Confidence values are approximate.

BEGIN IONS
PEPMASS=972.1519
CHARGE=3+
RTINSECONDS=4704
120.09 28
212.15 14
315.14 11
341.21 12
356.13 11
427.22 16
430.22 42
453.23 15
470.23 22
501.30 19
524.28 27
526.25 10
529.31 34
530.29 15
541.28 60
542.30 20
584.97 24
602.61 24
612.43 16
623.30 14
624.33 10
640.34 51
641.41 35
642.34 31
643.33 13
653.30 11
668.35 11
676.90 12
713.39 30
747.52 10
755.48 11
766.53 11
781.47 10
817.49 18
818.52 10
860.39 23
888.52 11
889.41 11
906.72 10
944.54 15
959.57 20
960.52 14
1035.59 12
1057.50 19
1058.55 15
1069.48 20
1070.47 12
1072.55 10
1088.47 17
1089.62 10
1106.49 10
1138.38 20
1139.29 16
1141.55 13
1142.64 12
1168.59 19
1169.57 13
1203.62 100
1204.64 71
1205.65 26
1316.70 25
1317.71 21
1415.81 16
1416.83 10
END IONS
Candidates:
* NPEEAVPGC(+57.02)DVIAFVLPAFAHEQYLK (99%)
Modifications: carbamidomethylation on C9
Chemical formula: C134H200N32O39S
Precursor mass error: -1.1 ppm
Share of listed intensity explained: 55%
Order not fixed by the main ion series: N1-P2, P7-D10, I12-A13, H21-K26
Fragment annotation:
817.49: y6
888.52: y7
1035.59: y8
1106.49: y9
1203.62: y10
602.61: y10^2
1316.70: y11
1415.81: y12
1138.38: y20^2
212.15: b2
341.21: b3
470.23: b4
541.28: b5
640.34: b6
1069.48: b10
1168.59: b11
584.97: b11^2
676.90: b13^2
453.23: b4-NH3
524.28: b5-NH3
623.30: b6-NH3
120.09: imm(F)
542.30: b5+i
818.52: y6+i
1070.47: b10+i
1169.57: b11+i
1204.64: y10+i
1317.71: y11+i
1416.83: y12+i

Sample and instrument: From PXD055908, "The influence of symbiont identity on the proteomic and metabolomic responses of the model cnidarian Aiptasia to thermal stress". The sample material stems from Exaiptasia diaphana. Proteolysis: trypsin. How were the spectra acquired? On Orbitrap Fusion Lumos, using HCD. Low-resolution MS/MS; allow 0.5 m/z on fragment masses.